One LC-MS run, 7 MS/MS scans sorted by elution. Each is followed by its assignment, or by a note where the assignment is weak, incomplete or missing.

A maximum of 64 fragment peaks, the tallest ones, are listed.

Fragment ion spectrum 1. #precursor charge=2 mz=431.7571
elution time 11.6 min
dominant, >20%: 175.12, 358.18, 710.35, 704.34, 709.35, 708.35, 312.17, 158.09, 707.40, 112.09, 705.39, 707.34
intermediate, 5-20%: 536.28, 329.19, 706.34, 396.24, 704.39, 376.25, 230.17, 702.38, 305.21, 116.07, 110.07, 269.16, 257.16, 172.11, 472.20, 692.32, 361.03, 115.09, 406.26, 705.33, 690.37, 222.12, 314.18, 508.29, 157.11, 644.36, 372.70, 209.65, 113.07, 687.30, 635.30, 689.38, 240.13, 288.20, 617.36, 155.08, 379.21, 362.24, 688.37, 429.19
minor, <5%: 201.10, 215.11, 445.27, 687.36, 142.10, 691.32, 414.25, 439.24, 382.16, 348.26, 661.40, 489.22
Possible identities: none found

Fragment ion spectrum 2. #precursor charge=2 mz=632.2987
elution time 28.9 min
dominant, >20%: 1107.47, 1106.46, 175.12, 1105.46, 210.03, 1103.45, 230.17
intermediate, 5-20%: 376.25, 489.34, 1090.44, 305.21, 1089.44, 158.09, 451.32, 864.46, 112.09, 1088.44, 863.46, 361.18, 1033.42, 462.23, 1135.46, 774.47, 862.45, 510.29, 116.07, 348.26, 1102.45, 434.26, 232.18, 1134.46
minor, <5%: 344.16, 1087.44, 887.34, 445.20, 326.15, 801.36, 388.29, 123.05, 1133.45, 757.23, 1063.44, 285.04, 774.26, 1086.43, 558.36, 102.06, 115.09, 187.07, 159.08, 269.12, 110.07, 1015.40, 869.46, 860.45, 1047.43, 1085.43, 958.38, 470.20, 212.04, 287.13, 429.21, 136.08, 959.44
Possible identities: unknown

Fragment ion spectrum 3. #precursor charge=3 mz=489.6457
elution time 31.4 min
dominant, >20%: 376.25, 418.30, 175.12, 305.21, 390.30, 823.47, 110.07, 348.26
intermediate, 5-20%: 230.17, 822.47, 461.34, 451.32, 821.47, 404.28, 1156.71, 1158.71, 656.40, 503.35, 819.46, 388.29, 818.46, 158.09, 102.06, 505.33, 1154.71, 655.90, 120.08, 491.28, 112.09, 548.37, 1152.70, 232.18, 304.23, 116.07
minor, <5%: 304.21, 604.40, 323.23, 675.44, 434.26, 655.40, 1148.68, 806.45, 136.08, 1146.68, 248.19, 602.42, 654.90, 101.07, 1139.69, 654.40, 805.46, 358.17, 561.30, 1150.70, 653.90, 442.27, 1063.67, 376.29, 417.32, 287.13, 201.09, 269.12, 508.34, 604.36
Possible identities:
* [+304.2071]-VVVEEK[+304.2071]R	0.55
Marked peaks: 102.06 immonium E, 112.09 immonium R-NH3, 158.09 y1-NH3, 175.12 y1, 304.21 y2++, 305.21 tag ion, 376.29 a1, 404.28 b1, 503.35 b2, 602.42 b3

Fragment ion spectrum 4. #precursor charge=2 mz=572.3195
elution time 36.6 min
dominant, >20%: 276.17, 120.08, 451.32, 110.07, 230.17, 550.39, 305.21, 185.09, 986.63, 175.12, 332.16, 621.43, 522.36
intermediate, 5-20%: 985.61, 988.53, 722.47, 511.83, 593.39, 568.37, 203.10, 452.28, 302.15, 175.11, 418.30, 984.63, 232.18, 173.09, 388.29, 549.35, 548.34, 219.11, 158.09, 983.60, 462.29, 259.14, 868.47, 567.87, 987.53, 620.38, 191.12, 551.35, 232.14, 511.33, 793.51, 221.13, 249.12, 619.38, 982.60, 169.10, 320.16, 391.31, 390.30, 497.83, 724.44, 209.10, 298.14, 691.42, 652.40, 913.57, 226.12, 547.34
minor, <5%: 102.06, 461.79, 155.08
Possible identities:
* [+304.2071]-FVTTDTR	0.60
Marked peaks: 120.08 immonium F, 158.09 y1-NH3, 175.12 y1, 259.14 y2-NH3, 276.17 y2, 305.21 tag ion, 452.28 b1, 551.35 b2, 652.40 b3, 868.47 b5

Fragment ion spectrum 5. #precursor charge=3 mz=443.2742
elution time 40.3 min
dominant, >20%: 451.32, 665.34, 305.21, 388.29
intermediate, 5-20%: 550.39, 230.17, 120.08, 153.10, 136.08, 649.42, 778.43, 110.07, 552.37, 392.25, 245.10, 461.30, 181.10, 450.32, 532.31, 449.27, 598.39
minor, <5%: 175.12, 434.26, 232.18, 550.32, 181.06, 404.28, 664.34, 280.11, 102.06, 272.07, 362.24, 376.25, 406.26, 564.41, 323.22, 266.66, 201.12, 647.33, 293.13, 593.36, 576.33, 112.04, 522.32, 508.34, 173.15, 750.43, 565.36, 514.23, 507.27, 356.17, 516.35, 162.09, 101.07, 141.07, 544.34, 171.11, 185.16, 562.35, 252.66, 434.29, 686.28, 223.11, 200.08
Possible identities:
* [+304.2071]-SGTDLVK[+304.2071]	0.90
Intensity explained: 53%
Backbone bonds with an ion: 6 of 6
Stretches of unproven order: none
Marked peaks: 305.21 tag ion, 392.25 b1, 434.29 y1-NH3, 449.27 b2, 451.32 y1, 522.32 a3, 532.31 b3-H2O, 550.32 b3, 550.39 y2, 647.33 b4-H2O, 665.34 b4, 750.43 a5, 778.43 b5

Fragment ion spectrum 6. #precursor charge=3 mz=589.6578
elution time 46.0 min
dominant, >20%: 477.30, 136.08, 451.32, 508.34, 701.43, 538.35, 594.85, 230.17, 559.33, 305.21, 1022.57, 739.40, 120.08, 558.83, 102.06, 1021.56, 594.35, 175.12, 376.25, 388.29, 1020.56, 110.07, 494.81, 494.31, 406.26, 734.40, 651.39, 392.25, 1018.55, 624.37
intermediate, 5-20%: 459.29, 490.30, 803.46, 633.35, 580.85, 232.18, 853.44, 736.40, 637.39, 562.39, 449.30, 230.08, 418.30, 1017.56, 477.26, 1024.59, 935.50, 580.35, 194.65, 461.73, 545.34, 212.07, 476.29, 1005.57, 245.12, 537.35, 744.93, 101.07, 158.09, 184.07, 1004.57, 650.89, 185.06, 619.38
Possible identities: no confident match

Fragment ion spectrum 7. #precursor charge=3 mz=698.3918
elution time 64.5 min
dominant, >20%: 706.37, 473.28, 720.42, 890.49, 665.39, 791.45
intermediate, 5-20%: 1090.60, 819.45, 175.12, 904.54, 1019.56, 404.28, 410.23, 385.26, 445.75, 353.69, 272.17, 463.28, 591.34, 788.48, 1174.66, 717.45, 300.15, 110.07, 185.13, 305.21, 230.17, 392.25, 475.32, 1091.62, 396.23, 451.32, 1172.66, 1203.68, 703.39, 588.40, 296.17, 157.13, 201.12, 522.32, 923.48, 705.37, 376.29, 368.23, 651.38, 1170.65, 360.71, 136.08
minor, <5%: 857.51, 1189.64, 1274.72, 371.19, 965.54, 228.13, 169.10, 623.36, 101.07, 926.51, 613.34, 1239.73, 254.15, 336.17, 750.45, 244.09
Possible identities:
* [+304.2071]-SAQDIALADLAPTHPIR	0.99
Intensity explained: 58%
Backbone bonds with an ion: 15 of 16
Stretches of unproven order: P15-I16
Marked peaks: 101.07 immonium Q, 110.07 immonium H, 157.13 IA-CO internal, 169.10 AP internal, 175.12 y1, 185.13 IA internal, 244.09 QD internal, 300.15 DIA internal, 305.21 tag ion, 336.17 PTH internal, 360.71 y6++, 368.23 y3-NH3, 371.19 ALAD internal, 385.26 y3, 392.25 b1, 396.23 y7++, 463.28 b2, 522.32 y4, 591.34 b3, 623.36 y5, 703.39 y6-NH3, 706.37 b4, 720.42 y6, 791.45 y7, 819.45 b5, 890.49 b6, 904.54 y8, 1019.56 y9, 1090.60 y10, 1189.64 b9, 1203.68 y11, 1274.72 y12

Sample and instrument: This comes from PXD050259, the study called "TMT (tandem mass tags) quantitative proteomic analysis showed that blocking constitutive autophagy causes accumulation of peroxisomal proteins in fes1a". Origin (species): Arabidopsis thaliana. Sample conditions: material: seedlings; medium: MS solid medium. The peptides result from digestion with trypsin. Tandem mass spectra were obtained on Q Exactive HF by means of HCD fragmentation.